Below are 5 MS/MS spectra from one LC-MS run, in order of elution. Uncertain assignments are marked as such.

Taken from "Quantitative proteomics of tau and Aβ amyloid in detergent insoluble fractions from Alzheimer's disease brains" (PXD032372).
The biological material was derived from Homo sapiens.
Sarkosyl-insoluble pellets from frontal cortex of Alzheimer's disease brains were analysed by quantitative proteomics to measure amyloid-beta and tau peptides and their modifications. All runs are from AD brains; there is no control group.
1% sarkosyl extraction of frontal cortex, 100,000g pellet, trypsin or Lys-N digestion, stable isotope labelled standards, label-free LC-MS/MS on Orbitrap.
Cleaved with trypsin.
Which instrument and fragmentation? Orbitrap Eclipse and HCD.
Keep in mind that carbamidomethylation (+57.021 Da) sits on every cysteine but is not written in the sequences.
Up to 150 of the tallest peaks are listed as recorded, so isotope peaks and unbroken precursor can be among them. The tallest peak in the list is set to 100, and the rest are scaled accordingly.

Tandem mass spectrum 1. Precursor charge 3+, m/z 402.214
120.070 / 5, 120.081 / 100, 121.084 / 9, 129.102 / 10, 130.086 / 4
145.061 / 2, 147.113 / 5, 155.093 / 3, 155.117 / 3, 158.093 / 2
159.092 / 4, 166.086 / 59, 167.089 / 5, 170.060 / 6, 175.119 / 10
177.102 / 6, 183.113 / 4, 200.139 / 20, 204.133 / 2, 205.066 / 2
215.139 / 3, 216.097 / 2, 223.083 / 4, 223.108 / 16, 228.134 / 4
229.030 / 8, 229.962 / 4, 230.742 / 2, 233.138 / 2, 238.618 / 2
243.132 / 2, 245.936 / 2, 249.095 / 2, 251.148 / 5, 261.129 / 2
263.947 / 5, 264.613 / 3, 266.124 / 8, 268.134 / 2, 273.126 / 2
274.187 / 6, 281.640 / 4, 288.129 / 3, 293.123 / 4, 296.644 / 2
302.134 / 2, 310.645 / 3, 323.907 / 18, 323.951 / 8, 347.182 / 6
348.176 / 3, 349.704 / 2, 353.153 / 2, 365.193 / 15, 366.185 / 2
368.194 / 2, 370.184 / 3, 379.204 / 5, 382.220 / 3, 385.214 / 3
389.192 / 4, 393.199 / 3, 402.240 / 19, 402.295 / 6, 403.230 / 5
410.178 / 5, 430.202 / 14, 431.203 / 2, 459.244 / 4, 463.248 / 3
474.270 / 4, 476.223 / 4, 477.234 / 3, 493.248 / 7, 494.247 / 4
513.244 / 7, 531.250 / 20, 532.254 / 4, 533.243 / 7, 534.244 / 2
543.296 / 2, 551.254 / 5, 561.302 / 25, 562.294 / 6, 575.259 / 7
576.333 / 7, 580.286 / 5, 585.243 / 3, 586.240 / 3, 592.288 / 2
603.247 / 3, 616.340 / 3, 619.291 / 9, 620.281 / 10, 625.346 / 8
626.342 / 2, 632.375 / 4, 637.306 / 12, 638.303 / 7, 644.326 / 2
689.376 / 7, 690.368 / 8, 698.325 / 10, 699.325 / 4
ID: RASDTLSAEVR [confident, 99%]
Calculated monoisotopic mass: 1203.6208 Da
Bonds covered: 7 of 10
Organism: Homo sapiens
Residues the ladder does not order: R1-S3, A8-E9
Assignments:
ion	m/z
b3++	158.09
y1	175.12
b5++	266.12
y2	274.19
b7++	366.19
y3-H2O	385.21
b8-NH3++	393.20
b4	430.20
b4 isotope	431.20
y4	474.27
b5-H2O	513.24
b5	531.25
b5 isotope	532.25
y5-H2O	543.30
y5	561.30
a6	616.34
b6	644.33

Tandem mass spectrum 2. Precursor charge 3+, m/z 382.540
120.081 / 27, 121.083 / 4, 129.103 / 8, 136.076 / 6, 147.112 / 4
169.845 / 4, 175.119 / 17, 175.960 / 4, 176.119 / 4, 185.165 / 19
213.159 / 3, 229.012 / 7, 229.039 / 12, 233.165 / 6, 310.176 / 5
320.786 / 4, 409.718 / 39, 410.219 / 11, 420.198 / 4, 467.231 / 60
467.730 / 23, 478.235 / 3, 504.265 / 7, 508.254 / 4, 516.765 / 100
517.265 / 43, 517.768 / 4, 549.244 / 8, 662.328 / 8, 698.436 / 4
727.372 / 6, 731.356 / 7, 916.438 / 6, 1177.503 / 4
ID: LVDRLENMR [confident, 99%]
Calculated monoisotopic mass: 1144.6023 Da
Bonds covered: 7 of 8
Organism: Homo sapiens
Residues the ladder does not order: N7-M8
Assignments:
ion	m/z
y1	175.12
a2	185.17
b2	213.16
b3-H2O	310.18
y6++	409.72
y6++ isotope	410.22
y3	420.20
y7++	467.23
y7++ isotope	467.73
y8-NH3++	508.25
y8++	516.77
y8++ isotope	517.27
y8++ 2nd isotope	517.77
y4	549.24
y5	662.33

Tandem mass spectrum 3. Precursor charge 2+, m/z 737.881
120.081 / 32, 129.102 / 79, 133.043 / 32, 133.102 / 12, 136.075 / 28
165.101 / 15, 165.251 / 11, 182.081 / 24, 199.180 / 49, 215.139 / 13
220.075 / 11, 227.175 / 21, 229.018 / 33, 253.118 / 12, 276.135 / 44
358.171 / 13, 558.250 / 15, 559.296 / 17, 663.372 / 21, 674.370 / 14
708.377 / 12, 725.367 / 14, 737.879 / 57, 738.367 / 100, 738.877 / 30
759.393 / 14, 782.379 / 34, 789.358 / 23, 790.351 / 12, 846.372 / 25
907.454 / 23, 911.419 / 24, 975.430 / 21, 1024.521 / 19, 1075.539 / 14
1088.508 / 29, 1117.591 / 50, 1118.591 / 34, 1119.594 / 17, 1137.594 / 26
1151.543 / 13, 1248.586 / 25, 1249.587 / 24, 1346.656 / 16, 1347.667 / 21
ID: KDNPIEDELVFR [probable, 90%]
Calculated monoisotopic mass: 1473.7464 Da
Bonds covered: 4 of 11
Organism: Homo sapiens
Residues the ladder does not order: D2-N3, P4-I5, E6-D7, E8-R12
Assignments:
ion	m/z
Imm-F	120.08
b3	358.17
y9++	559.30
y5	663.37
precursor++	737.88
y7	907.45
y9	1117.59
y9 isotope	1118.59
y9 2nd isotope	1119.59
y11	1346.66
y11 isotope	1347.67

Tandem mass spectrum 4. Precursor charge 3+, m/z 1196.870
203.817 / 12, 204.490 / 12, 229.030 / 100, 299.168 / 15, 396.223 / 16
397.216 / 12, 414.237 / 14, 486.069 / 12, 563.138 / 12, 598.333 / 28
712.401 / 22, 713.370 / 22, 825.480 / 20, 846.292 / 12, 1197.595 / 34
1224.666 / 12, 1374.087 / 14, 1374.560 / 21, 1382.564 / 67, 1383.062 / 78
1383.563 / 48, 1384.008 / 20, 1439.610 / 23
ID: LGGSVLGQIPFLQNCEDEDSDEDDELDSVQHK [possible, 60%]
Assignments:
ion	m/z
b5-H2O	396.22
b5	414.24
y5	598.33
b8	712.40
b9	825.48
y23++	1382.56
y23++ isotope	1383.06
y23++ 2nd isotope	1383.56

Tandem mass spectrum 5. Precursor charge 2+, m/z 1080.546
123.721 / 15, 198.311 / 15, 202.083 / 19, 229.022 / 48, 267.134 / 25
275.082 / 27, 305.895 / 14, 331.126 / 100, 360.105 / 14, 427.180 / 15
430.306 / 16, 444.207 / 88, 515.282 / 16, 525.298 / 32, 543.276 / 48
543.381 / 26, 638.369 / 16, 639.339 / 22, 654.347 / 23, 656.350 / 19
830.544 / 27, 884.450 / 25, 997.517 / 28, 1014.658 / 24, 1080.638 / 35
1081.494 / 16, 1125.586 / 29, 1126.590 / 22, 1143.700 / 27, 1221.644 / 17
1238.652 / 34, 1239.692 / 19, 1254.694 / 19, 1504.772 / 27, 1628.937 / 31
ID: NCEGAEDLQEALSSILGILK [probable, 90%]
Calculated monoisotopic mass: 2159.0780 Da
Bonds covered: 7 of 19
Organism: Homo sapiens
Residues the ladder does not order: N1-C2, E3-A5, E6-Q9, A11-L12, S13-I15, G17-K20
Assignments:
ion	m/z
b2	275.08
y4	430.31
y5	543.38
y8	830.54
y10	1014.66
y11	1143.70
y15	1628.94